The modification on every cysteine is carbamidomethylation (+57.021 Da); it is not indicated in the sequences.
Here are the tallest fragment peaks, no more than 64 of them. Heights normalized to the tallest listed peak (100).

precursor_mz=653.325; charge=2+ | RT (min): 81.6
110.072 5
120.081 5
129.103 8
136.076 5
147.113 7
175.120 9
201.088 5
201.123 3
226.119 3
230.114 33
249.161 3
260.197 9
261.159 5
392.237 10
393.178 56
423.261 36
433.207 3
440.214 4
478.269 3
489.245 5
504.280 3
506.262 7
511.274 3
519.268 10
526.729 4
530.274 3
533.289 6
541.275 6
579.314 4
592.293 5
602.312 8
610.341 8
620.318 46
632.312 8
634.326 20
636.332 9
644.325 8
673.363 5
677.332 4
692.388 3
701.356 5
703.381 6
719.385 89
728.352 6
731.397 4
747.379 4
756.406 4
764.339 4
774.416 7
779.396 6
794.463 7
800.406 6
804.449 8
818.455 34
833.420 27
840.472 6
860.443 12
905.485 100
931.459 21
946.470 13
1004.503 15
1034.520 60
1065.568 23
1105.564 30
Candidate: EAAESVVTSAWR
ID confidence: 99%
Calculated mass: 1304.6361 Da
Neutral mass: 1304.635 Da
Ion assignments: y8 at 905.485 | y6 at 719.385 | y9 at 1034.520 | y5 at 620.318 | y7 at 818.455 | y10 at 1105.564 | y4 at 519.268 | y1 at 175.120 | y5-H2O at 602.312 | precursor-H2O^2 at 644.325 | b2 at 201.088 | VT internal at 201.123

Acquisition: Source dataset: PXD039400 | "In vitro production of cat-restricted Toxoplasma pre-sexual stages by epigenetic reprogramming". The study covers Homo sapiens and Toxoplasma gondii RH. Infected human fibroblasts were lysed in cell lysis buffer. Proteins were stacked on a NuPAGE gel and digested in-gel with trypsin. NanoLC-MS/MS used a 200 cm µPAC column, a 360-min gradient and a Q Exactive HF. The sample: strain: RH AP2XII-1 mAID / AP2XI-2 mAID; material: infected human foreskin fibroblast cells; genotype: AP2XII-1 and AP2XI-2 conditional double knockdown (auxin-inducible degron); treatment: indole-3-acetic acid (AP2 depletion); time: 48 h; medium: DMEM with 10% fetal bovine serum. The protease used was trypsin. Data acquired on Q Exactive HF.